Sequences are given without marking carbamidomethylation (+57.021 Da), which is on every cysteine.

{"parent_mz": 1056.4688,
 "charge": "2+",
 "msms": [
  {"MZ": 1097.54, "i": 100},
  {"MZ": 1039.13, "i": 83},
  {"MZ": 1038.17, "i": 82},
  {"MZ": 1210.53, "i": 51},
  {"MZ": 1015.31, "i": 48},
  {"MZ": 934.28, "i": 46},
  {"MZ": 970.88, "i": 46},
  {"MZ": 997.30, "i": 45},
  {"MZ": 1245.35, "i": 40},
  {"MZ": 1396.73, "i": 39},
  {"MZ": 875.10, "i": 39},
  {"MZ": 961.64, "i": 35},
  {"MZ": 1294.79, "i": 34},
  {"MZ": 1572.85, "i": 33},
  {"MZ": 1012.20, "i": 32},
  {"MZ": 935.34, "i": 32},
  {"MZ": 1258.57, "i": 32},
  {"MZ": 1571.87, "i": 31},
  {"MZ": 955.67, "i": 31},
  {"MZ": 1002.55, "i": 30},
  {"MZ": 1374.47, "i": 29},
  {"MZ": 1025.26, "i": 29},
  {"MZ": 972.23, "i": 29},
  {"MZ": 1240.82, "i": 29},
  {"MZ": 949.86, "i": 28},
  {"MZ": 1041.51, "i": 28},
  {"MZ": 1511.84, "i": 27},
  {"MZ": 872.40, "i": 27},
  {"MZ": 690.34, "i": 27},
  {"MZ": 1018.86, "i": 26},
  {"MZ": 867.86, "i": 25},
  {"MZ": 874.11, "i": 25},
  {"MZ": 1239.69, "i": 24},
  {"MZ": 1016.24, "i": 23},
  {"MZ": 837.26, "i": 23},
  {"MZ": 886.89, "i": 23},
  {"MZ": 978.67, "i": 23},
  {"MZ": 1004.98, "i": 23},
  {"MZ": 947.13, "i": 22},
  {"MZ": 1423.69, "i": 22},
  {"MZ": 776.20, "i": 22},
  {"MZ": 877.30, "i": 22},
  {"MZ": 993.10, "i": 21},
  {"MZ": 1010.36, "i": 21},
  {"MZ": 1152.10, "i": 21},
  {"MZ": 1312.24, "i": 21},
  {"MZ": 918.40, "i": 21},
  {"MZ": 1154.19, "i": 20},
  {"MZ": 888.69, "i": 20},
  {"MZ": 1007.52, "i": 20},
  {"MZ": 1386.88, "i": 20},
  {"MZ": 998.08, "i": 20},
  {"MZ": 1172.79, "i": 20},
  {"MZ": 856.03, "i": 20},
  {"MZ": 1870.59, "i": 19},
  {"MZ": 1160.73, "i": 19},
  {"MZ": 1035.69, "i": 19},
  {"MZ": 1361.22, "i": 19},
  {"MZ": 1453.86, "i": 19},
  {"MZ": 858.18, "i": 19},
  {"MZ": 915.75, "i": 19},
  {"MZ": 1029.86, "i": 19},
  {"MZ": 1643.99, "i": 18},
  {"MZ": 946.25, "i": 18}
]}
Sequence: LQETEDWLYDEGEDEIK [very likely, 90%]
Modifications: none; Calculated monoisotopic mass: 2110.9219 Da; Precursor error: +0.6 ppm; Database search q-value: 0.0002; From protein: Heat shock 70 kDa protein 14 (KP509_06G059800, A0A8T2UL93); Observed mass: 2110.923 Da; Stretches of unproven order: L1-Q2, E3-E5, D10-E11, G12-K17
Assignments: 690.34: y6 | 934.28: y8 | 1097.54: y9 | 1210.53: y10 | 1396.73: y11 | 1511.84: y12 | 1870.59: y15 | 1015.31: b8 | 935.34: y8 iso1 | 1016.24: b8 iso1

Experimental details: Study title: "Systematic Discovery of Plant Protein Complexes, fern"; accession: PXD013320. The sample was obtained from Ceratopteris richardii. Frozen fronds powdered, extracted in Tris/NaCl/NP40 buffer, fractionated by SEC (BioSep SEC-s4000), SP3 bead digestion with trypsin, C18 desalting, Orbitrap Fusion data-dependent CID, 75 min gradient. Recorded for this sample: run type: fraction series; material: frond extract; extract: native extract, size exclusion chromatography. The digestion used trypsin. The measurements were made on Orbitrap Fusion. Fragment tolerance: 0.5 m/z.